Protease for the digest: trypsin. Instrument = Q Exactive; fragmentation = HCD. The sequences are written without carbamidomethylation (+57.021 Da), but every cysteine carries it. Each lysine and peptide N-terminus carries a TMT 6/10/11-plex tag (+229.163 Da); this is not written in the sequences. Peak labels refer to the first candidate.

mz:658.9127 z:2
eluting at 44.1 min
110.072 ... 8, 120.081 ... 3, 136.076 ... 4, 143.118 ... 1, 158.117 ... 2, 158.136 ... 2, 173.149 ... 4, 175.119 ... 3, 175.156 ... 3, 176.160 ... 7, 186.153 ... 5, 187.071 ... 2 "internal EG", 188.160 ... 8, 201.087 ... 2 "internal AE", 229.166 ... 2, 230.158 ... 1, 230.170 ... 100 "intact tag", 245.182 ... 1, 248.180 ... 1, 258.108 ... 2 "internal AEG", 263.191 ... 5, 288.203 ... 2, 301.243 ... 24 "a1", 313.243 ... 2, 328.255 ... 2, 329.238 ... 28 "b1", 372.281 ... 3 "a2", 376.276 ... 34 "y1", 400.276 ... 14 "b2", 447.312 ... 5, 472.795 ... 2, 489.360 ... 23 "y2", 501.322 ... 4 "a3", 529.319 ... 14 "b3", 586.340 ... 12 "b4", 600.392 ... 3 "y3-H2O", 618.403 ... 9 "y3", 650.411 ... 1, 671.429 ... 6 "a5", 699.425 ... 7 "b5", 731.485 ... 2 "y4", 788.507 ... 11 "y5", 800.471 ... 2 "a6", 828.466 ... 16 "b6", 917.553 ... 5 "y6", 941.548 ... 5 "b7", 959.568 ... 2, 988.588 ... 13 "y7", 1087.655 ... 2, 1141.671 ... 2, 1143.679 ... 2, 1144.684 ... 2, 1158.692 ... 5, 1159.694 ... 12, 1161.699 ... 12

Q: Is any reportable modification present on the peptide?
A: No reportable modification.

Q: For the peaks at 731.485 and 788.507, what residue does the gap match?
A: They sit 57.022 apart, and that matches glycine (G) (residue mass 57.021).

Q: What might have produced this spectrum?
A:
* VAEGLELK | very high